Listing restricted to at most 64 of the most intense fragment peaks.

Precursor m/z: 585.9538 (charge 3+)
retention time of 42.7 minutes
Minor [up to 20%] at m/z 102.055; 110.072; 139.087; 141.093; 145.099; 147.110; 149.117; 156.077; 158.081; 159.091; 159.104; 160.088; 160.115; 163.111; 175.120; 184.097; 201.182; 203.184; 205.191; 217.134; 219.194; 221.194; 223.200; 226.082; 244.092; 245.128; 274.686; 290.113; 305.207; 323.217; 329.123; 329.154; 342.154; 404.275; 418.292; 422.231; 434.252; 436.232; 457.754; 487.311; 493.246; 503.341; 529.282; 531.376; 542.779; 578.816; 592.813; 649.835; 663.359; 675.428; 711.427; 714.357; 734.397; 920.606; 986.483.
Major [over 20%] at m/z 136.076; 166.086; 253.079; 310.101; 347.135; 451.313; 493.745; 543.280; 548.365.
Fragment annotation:
m/z 166.09: y1
m/z 434.25: b1
m/z 663.36: b3
m/z 734.40: b4
m/z 436.23: b5^2
m/z 986.48: b6
m/z 493.75: b6^2
m/z 543.28: b7^2
m/z 592.81: b8^2
m/z 649.84: b9^2
m/z 714.36: b10^2
m/z 226.08: int NE-H2O
m/z 244.09: int NE
m/z 102.06: imm E
m/z 110.07: imm H
m/z 136.08: imm Y
ID: [iTRAQ8plex]-ETQAHDVVNEYF
How sure: 0.99
Chemical formula: C71[13C]7H114N19[15N]O26 | Calculated monoisotopic mass: 1754.8418 Da | Precursor mass error: -1.3 ppm | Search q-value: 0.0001 | From protein: 40S ribosomal protein S12 (C7M84_000487, A0A423TWD2) | Neutral mass: 1754.840 Da | Cleavage: one end was not made by the enzyme

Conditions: The sample material stems from Penaeus vannamei. Sample details: material: hepatopancreas; treatment: white spot syndrome virus infection; time: 12 h post infection. Peptides were generated by digestion with trypsin. Data were collected on Q Exactive HF.